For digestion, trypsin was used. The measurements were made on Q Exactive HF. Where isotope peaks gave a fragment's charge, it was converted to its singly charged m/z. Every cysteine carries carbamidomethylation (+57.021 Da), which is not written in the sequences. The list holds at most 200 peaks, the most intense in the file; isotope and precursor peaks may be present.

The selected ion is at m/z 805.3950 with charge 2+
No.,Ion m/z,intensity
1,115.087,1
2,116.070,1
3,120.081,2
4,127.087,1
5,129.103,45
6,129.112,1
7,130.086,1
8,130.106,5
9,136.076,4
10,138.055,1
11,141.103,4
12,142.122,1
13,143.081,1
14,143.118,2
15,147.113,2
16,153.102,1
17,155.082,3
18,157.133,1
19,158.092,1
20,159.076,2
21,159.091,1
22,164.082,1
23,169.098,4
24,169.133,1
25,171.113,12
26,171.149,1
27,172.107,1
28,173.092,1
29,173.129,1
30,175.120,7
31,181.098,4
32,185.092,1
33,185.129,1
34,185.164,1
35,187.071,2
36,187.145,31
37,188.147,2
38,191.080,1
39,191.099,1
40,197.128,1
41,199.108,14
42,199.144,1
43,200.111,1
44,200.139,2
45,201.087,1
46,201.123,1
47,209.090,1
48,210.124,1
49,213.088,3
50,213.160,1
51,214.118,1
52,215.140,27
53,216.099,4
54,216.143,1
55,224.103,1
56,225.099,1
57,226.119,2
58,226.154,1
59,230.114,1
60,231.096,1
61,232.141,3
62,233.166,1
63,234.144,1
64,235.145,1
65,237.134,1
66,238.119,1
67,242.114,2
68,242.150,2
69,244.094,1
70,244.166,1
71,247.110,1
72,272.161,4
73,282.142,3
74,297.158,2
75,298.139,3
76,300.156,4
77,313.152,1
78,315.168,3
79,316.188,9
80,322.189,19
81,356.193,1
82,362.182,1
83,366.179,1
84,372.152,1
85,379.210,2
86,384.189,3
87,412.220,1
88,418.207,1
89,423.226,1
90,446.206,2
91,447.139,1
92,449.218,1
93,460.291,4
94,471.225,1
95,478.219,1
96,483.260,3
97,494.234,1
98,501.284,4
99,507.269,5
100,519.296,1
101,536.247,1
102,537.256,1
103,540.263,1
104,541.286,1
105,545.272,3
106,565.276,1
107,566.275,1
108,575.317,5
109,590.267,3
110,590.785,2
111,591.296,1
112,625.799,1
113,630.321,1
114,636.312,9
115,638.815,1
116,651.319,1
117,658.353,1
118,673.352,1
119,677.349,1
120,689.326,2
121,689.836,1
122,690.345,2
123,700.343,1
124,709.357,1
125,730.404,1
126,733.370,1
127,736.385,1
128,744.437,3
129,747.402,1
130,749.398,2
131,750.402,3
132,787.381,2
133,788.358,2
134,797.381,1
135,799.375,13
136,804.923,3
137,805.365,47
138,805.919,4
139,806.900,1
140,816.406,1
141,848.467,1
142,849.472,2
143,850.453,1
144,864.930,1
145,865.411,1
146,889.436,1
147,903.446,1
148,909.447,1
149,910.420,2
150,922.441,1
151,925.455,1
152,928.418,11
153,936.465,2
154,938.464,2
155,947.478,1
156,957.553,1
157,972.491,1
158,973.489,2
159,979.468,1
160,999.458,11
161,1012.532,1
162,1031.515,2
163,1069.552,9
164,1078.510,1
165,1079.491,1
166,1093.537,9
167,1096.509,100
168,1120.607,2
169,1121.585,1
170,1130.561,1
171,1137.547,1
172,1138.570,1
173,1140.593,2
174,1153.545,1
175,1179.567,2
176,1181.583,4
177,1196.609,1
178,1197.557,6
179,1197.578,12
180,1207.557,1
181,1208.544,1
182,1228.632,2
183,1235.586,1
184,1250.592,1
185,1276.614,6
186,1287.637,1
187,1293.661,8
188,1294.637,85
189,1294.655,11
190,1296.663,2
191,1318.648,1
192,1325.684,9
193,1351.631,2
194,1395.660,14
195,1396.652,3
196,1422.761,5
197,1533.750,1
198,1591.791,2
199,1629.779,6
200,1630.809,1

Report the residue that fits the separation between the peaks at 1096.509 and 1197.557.
A residue mass of 101.048, that of threonine (T), matches the observed gap of 101.048.

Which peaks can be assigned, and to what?
imm. F = 120.081 | imm. Y = 136.076 | internal-PA-28 = 141.103 | y1-17 = 158.092 | internal-PA = 169.098 | internal-TP-28 = 171.113 | internal-AE-28 = 173.092 | y1 = 175.120 | internal-TP-18 = 181.098 | a2 = 187.145 | a2 isotope = 188.147 | b2-18 = 197.128 | internal-TP = 199.108 | internal-TP isotope = 200.111 | internal-AE = 201.087 | b2 = 215.140 | b2 isotope = 216.143 | y2 = 232.141 | internal-PAE = 298.139 | internal-TPT = 300.156 | b3 = 316.188 | y3-17 = 362.182 | y3 = 379.210 | y4 = 507.269 | y5 = 636.312 | y12-18^2 = 689.326 | y6 = 799.375 | y7 = 928.418 | y8 = 999.458 | y9-17 = 1079.491 | y9 = 1096.509 | y10 = 1197.557 | y12 = 1395.660 | y12 isotope = 1396.652

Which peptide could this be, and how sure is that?
TITPTPAEYEQFGR
Assignment confidence: confident, 99%

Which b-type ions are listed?
b2 and b3.